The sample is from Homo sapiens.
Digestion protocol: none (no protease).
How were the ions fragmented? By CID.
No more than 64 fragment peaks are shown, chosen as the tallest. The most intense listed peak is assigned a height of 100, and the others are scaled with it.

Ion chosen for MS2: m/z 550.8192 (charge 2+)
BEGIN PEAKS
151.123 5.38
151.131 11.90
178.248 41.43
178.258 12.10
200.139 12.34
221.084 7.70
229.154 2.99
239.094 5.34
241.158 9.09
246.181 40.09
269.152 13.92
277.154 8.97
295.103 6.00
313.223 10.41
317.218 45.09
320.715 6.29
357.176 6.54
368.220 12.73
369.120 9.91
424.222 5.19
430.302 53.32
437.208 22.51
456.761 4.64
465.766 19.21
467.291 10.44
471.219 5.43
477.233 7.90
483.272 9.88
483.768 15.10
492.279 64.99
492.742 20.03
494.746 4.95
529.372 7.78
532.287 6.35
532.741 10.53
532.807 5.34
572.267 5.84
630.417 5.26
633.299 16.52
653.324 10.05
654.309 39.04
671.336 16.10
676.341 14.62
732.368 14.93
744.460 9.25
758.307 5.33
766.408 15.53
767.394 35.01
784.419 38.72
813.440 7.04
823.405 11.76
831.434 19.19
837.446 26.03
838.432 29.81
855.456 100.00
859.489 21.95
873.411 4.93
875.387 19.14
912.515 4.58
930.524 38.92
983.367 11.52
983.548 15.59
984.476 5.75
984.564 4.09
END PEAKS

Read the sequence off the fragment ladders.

The precursor at m/z 550.8192, charge 2+, has a neutral mass of 1099.624 Da.

Here is the y series, read from the C-terminus and starting from water plus a proton (19.018):
y2 246.181: +227.163 = maybe K + V; order not shown
y3 317.218: +71.037 = A
y4 430.302: +113.084 = L/I
y5 529.372: +99.070 = V
y6 630.417: +101.045 = T
y7 744.460: +114.043 = N
y8 859.489: +115.029 = D
y9 930.524: +71.035 = A
Gap from the last y ion to MH+: 170.11 = maybe A + V, or G + L/I; order not shown

b series (read from the N-terminus; start 1.007, a proton):
b(n) 357.176: +356.169 = an open gap
b(n) 471.219: +114.043 = N
b(n) 572.267: +101.048 = T
b(n) 671.336: +99.069 = V
b(n) 784.419: +113.083 = L/I
b(n) 855.456: +71.037 = A
b(n) 983.548: +128.092 = K
From the final b ion to the full peptide (MH+, water subtracted): 99.07 = V

The steps fix {170.11}ADNTVLAKV, where a mass stands for residues that they leave open. L stands for leucine or isoleucine, which have the same mass.

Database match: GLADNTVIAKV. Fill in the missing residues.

170.11 = GL (calculated 170.106)
Calculated mass 1099.624 Da; observed 1099.624 Da.

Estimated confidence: 0.99
Labelled peaks: 246.181: y2 | 317.218: y3 | 430.302: y4 | 529.372: y5 | 630.417: y6 | 744.460: y7 | 859.489: y8 | 930.524: y9 | 465.766: y9^2 | 357.176: b4 | 471.219: b5 | 572.267: b6 | 671.336: b7 | 784.419: b8 | 855.456: b9 | 983.548: b10 | 492.279: b10^2 | 229.154: y2-NH3 | 912.515: y9-H2O | 456.761: y9-H2O^2 | 653.324: b7-H2O | 654.309: b7-NH3 | 766.408: b8-H2O | 767.394: b8-NH3 | 837.446: b9-H2O | 838.432: b9-NH3 | 483.272: b10-H2O^2 | 483.768: b10-NH3^2 | 200.139: internal AK | 313.223: internal IAK